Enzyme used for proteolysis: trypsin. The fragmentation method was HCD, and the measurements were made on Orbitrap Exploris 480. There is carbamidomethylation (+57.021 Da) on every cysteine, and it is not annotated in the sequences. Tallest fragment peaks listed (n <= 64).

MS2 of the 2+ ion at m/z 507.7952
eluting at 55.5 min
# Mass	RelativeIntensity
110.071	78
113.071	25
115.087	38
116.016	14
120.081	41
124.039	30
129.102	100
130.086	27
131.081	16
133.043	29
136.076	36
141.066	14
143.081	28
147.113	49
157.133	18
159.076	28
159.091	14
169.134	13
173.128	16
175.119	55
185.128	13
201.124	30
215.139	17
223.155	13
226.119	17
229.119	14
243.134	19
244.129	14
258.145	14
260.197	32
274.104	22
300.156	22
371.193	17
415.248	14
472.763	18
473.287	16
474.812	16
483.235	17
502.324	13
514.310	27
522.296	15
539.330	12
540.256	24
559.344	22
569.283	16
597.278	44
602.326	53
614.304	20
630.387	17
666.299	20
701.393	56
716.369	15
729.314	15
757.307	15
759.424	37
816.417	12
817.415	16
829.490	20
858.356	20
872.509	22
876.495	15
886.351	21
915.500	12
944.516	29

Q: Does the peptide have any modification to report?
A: No.

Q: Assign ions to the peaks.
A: 147.11 y(1)+ +K, 260.20 y(2)+ +L, 502.32 y(4)+ +LE, 630.39 y(5)+ +Q, 759.42 y(6)+ +E, 872.51 y(7)+ +L, 143.08 b(2)+ +AA, 129.10 y(1)-H2O+, 130.09 y(1)-NH3+, 115.09 a(2)+

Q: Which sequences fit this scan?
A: AALEQLELK
Est. probability: 99%

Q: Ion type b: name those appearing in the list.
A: b2.

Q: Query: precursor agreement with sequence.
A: The theoretical m/z is 507.7951, which gives an error of +0.1 ppm.